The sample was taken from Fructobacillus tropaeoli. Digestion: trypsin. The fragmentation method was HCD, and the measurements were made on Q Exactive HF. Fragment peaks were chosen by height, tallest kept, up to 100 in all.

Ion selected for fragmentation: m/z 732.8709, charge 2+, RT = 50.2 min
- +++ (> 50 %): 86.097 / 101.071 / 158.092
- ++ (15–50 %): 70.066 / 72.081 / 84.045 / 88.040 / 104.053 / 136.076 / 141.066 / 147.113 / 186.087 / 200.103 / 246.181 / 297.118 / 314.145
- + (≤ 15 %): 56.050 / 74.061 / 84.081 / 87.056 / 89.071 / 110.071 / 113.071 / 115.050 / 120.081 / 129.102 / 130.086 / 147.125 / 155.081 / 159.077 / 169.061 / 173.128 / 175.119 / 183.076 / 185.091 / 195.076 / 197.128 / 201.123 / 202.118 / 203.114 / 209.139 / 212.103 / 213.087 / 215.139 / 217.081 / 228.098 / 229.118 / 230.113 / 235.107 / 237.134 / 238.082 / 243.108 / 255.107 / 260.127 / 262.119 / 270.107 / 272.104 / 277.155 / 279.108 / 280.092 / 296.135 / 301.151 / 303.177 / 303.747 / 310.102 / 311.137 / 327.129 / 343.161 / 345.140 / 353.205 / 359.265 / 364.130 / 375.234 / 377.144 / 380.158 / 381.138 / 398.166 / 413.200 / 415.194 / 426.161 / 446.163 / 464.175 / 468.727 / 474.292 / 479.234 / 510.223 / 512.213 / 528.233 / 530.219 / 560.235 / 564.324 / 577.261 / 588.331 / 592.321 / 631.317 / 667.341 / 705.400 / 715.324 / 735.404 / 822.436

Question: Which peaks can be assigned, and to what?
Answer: 101.071 is immonium Q | 86.097 is immonium L/I | 158.092 is a2 | 314.145 is b3 | 186.087 is b2 | 147.113 is y1 | 84.045 is immonium Q-17 | 88.040 is immonium D | 72.081 is immonium V | 246.181 is y2 | 297.118 is b3-17 | 129.102 is y1-18 | 464.175 is internal SFND | 822.436 is y7 | 130.086 is y1-17 | 74.061 is immonium T | 84.081 is immonium K-17 | 120.081 is immonium F | 359.265 is y3 | 588.331 is y5 | 735.404 is y6 | 87.056 is a1 | 474.292 is y4 | 345.140 is internal QTD | 327.129 is internal QTD-18 | 296.135 is b3-18 | 377.144 is internal FND | 169.061 is b2-17 | 667.341 is y12-17^2 | 343.161 is internal NDI | 398.166 is b4-17 | 415.194 is b4 | 512.213 is b5-18 | 301.151 is internal AQT | 530.219 is b5

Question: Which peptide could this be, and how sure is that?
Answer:
1. NAQTDLSFNDIVK 0.99

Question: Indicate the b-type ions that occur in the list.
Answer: b2, b3, b4 and b5.

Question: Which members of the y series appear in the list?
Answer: y1, y2, y3, y4, y5, y6 and y7.

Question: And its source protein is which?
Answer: LytR-Cps2A-Psr (LCP) family (Peptidoglyca n teichoic acid transferase) (Cps2a) (FTRO_0041500, A0A3F3H9F5), residues 291 to 303.

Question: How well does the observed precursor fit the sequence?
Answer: The calculated m/z comes out at 732.8701, for an error of +1.1 ppm.